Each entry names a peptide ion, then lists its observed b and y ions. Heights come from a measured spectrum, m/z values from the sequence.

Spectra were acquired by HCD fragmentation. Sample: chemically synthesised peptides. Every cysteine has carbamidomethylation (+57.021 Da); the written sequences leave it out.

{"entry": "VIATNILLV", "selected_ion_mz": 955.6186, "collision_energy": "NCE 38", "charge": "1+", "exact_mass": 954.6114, "mz_array": [213.160,284.197,499.287,612.372], "intensity_array": [100,45,33,31], "assignment": ["b2","b3","b5","b6"]}

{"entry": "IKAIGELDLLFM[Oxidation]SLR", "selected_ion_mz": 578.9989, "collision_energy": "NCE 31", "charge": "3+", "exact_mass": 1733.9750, "mz_array": [175.119,242.186,261.639,288.203,313.223,335.173,375.235,391.715,420.745,426.307,448.257,477.287,522.270,612.372,669.339,725.456,782.423,811.453,840.483,895.507,953.567,1010.534,1066.651], "intensity_array": [10,3,2,3,2,23,19,13,11,3,3,3,41,11,100,6,36,3,49,8,45,5,11], "assignment": ["y1","b2","y4++","y2","b3","y5++","y3","y6++","b8++","b4","y7++","b9++","y4","b6","y5","b7","y6","y14++","b8","y7","b9","y8","b10"]}

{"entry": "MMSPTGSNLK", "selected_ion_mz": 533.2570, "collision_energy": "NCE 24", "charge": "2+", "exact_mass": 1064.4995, "mz_array": [147.113,260.197,263.088,350.120,358.701,374.240,402.217,461.272,467.737,518.293,619.341,716.394,803.426,934.466], "intensity_array": [4,1,46,24,20,1,33,1,4,5,7,61,100,19], "assignment": ["y1","y2","b2","b3","y7++","y3","y8++","y4","y9++","y5","y6","y7","y8","y9"]}

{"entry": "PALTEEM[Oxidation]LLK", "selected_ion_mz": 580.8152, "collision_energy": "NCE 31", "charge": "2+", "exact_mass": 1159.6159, "mz_array": [147.113,169.097,260.197,282.181,325.183,373.281,383.229,440.228,520.316,641.314,649.359,778.401,788.349,879.449,901.434,992.533,1014.518,1063.570], "intensity_array": [30,100,10,30,4,3,16,3,4,4,13,22,8,48,5,53,4,31], "assignment": ["y1","b2","y2","b3","y5++","y3","b4","y7++","y4","b6","y5","y6","b7","y7","b8","y8","b9","y9"]}

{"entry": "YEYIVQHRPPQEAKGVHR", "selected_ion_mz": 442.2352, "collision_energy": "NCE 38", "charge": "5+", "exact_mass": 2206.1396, "mz_array": [156.593,175.119,234.638,266.152,293.113,298.685,312.178,334.204,411.246,425.574,456.177,468.268,471.260,511.281,513.947,546.969,559.807,596.363,637.857,667.400,706.387,796.442,819.950,924.501,1021.554,1118.607], "intensity_array": [7,78,7,4,55,11,33,9,6,4,14,100,26,12,4,16,38,30,29,26,82,13,12,5,5,19], "assignment": ["y2++","y1","y4++","y7+++","b2","y5++","y2","y6++","y3","y11+++","b3","y4","y12+++","y9++","y13+++","y14+++","y10++","y5","y11++","y6","y12++","y7","y14++","y8","y9","y10"]}

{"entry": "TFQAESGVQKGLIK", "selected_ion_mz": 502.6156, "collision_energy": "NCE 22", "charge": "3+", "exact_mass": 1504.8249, "mz_array": [147.113,187.144,249.123,260.197,343.732,377.182,421.777,430.302,448.219,465.293,529.814,558.397,565.332,567.283,577.262,623.825,629.362,664.294,686.456,702.896,721.315,785.524,842.546,929.578,1058.620,1129.658,1246.643], "intensity_array": [2,1,24,1,1,4,1,1,1,4,7,1,38,1,1,1,100,1,1,7,1,1,1,1,1,1,1], "assignment": ["y1","y3++","b2","y2","y6++","b3","y8++","y4","b4","y9++","y10++","y5","y11++","b11++","b5","b12++","y12++","b6","y6","y13++","b7","y7","y8","y9","y10","y11","b12"]}

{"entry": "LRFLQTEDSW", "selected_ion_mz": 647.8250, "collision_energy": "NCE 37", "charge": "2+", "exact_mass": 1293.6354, "mz_array": [205.097,270.192,292.129,329.705,380.229,407.156,417.261,530.345,658.404,759.451,888.494,1003.521,1090.553], "intensity_array": [70,16,38,1,1,2,11,28,44,13,25,100,17], "assignment": ["y1","b2","y2","b5++","b6++","y3","b3","b4","b5","b6","b7","b8","b9"]}